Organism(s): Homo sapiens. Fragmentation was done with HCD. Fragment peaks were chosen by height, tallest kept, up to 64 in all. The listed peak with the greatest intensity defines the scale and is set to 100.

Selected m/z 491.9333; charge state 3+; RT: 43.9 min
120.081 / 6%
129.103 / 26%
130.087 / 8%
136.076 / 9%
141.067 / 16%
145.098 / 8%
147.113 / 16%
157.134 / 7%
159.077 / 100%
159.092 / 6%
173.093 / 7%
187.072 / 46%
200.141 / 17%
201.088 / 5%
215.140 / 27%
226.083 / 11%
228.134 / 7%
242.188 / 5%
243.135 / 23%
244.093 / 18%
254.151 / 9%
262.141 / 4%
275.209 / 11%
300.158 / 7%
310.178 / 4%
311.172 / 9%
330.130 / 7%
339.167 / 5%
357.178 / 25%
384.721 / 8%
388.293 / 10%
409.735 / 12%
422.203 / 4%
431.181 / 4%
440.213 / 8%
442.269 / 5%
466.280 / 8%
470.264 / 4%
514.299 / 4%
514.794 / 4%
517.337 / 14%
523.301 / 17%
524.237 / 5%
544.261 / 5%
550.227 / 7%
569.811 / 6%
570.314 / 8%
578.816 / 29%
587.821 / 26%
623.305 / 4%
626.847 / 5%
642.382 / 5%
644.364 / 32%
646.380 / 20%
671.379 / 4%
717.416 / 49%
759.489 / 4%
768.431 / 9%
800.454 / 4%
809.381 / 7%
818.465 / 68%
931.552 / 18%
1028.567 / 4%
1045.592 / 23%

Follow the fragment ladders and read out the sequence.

The 3+ precursor at m/z 491.9333 corresponds to a neutral mass of 1472.778 Da.

Here is the y series, read from the C-terminus and starting from water plus a proton (19.018):
y1 147.113: +128.095 = K
y2 275.209: +128.096 = K
y3 388.293: +113.084 = L/I
y4 517.337: +129.044 = E
y5 646.380: +129.043 = E
y6 717.416: +71.036 = A
y7 818.465: +101.049 = T
y8 931.552: +113.087 = L/I
y9 1045.592: +114.040 = N
How far from the last y ion to MH+? 428.19 = a stretch of undetermined residues

b-ion ladder, read starting at the N-terminus, from a single proton (1.007):
b(n) 187.072: +186.065 = tentatively W, or A + D, or E + G, order unknown
b(n) 300.158: +113.086 = L/I

Given the precursor mass, the b ion at 300.158 and the y ion at 1045.592 break bonds that are 129.04 apart: E

Reading, N- to C-terminus: [gap 186.065]LENLTAEELKK (unresolved stretches are given as masses). Read L as L or I.

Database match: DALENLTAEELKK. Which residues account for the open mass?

186.065 Da is DA, whose residues add up to 186.064.
Whole peptide: calculated 1472.772 Da, measured 1472.778.

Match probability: 0.99
Ions assigned:
147.113: y1
275.209: y2
388.293: y3
517.337: y4
646.380: y5
717.416: y6
818.465: y7
409.735: y7^2
931.552: y8
466.280: y8^2
1045.592: y9
523.301: y9^2
587.821: y10^2
644.364: y11^2
187.072: b2
300.158: b3
129.103: y1-18
130.087: y1-17
800.454: y7-18
1028.567: y9-17
514.299: y9-18^2
578.816: y10-18^2
159.077: a2
145.098: int(TA-28)
173.093: int(TA)
200.141: int(NL-28)
201.088: int(AE)
215.140: int(LT)
226.083: int(EN-18)
228.134: int(NL)
242.188: int(LK)
243.135: int(LE)
244.093: int(EN)
330.130: int(AEE)
339.167: int(LEN-18)
357.178: int(LEN)
431.181: int(TAEE)
470.264: int(LENL)